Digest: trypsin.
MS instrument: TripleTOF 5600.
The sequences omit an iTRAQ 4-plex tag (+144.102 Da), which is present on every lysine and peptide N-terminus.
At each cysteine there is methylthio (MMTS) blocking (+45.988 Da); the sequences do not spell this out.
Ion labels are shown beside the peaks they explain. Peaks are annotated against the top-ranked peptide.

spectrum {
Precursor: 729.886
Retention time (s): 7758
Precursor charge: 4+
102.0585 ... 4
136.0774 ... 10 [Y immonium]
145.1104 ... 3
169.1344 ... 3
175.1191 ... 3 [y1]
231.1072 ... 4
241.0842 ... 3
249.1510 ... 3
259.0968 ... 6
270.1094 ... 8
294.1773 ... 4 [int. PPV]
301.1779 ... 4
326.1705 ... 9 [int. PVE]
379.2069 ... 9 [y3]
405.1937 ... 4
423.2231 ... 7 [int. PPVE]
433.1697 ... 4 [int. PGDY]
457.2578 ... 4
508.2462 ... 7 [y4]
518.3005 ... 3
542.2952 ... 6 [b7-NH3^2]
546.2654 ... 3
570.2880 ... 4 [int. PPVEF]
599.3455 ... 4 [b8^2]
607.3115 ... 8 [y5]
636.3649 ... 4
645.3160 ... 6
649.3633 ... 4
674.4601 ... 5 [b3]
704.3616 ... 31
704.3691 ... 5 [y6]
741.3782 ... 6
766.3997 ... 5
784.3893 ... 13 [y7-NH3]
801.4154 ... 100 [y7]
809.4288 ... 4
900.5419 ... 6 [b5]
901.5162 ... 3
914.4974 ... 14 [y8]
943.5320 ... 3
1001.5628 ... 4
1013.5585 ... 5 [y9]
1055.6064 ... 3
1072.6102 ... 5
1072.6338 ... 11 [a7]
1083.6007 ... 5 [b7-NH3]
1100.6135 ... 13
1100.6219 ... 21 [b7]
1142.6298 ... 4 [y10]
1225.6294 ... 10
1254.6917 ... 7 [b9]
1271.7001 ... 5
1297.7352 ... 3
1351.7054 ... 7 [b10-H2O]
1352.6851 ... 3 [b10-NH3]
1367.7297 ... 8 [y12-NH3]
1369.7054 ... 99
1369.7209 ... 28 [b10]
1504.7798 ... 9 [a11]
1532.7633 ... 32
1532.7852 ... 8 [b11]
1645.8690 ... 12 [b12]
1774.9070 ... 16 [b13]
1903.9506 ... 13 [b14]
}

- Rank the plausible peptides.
  KTRPEAEPGDYLEEVLPPVEFGR
Estimated probability: 99%

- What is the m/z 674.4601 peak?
  m/z: 674.4601 | Ion: b3 | Description: the first 3 residues (KTR), charge 1+

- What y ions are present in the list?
  y1, y3, y4, y5, y6, y7, y8, y9 and y10.